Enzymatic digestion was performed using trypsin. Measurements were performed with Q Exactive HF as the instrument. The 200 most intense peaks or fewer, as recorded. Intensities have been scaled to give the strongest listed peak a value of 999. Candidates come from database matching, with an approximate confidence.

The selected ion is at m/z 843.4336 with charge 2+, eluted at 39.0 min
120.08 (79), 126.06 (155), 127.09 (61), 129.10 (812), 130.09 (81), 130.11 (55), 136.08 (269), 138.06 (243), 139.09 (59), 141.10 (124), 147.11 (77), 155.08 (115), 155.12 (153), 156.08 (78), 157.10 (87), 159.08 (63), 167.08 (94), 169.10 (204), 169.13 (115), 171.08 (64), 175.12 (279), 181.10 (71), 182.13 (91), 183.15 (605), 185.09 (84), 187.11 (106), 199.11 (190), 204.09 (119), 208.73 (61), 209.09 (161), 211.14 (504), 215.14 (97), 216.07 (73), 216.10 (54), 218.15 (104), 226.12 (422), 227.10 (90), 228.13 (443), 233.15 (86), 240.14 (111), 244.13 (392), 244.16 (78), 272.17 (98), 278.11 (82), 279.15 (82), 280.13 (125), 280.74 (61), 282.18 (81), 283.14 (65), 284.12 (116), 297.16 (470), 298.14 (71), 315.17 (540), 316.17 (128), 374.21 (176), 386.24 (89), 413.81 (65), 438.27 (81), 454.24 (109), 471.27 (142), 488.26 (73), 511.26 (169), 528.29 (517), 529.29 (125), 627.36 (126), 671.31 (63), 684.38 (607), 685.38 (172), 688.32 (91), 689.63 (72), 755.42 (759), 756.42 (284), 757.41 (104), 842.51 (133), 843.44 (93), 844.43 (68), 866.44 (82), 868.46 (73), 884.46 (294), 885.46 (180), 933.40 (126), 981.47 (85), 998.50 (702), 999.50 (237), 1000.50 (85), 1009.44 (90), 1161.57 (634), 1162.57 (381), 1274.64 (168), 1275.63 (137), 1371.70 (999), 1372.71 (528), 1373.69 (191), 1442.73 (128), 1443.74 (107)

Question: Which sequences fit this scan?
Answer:
1) DKAPLYNEAGVGPQAR - 0.99

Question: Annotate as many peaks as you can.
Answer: {"127.09": "internal GP-CO", "129.10": "internal GV-CO", "130.11": "internal GV-CO+i", "136.08": "immonium Y", "141.10": "internal AP-CO", "155.08": "internal GP", "157.10": "internal GV", "169.10": "internal AP", "175.12": "y(1)", "183.15": "internal PL-CO", "211.14": "internal PL", "226.12": "b(2)-H2O", "227.10": "b(2)-NH3", "228.13": "internal AGV", "244.13": "b(2)", "278.11": "internal YN", "282.18": "internal APL", "283.14": "internal GPQ", "297.16": "b(3)-H2O", "298.14": "b(3)-NH3", "315.17": "b(3)", "316.17": "b(3)+i", "374.21": "internal PLY", "454.24": "y(4)-NH3", "471.27": "y(4)", "511.26": "y(5)-NH3", "528.29": "y(5)", "529.29": "y(5)+i", "627.36": "y(6)", "684.38": "y(7)", "685.38": "y(7)+i", "755.42": "y(8)", "756.42": "y(8)+i", "843.44": "p²⁺", "884.46": "y(9)", "885.46": "y(9)+i", "981.47": "y(10)-NH3", "998.50": "y(10)", "999.50": "y(10)+i", "1000.50": "y(10)+2i", "1161.57": "y(11)", "1162.57": "y(11)+i", "1274.64": "y(12)", "1371.70": "y(13)", "1372.71": "y(13)+i", "1442.73": "y(14)", "1443.74": "y(14)+i"}

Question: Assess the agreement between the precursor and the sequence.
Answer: Calculation gives m/z 843.4339, hence an error of -0.4 ppm.

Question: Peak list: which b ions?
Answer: b2 and b3.

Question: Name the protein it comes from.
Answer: Uncharacterized protein (ALT_2405, A0AAN4PE96, Aspergillus lentulus), residues 109 to 124; number of other genes with the same peptide: 1.